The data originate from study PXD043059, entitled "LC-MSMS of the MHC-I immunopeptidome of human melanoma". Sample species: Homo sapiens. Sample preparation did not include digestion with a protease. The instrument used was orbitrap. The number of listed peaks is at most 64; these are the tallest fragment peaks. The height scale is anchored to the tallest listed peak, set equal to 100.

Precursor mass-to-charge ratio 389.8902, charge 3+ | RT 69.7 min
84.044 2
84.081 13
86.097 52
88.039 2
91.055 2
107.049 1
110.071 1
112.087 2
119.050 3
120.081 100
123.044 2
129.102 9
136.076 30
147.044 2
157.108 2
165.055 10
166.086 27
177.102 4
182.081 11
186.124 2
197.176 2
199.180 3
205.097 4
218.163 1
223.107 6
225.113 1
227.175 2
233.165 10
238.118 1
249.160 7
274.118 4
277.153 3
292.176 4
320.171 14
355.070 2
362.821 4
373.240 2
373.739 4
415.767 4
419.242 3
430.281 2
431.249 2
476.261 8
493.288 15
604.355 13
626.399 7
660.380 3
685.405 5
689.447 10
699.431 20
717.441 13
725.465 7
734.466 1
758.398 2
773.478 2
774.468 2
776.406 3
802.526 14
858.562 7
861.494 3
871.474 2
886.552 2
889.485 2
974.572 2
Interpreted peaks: 166.09 -> y1 +F; 223.11 -> y2 +G; 320.17 -> b2 +RY; 419.24 -> b3 +V; 476.26 -> b4 +G; 604.36 -> b5 +K; 717.44 -> b6 +I; 415.77 -> b7^2 +L; 205.10 -> y2-H2O; 699.43 -> b6-H2O; 292.18 -> a2; 689.45 -> a6; 186.12 -> GK internal; 199.18 -> IL-CO internal; 227.18 -> IL internal; 84.08 -> Imm-K-NH3; 86.10 -> Imm-L/I; 88.04 -> Imm-D; 112.09 -> Imm-R-NH3; 120.08 -> Imm-F; 136.08 -> Imm-Y
Sequence: RYVGKILDGF (secure, 99%)
Modifications: none
Explained intensity: 65%
Cleavages seen: 8 of 9
Protein match: G patch domain-containing protein 1 (GPATCH1, Q9BRR8)
Location: 340-349
Species: Homo sapiens
Neutral mass: 1166.649 Da
Stretches of unproven order: R1-Y2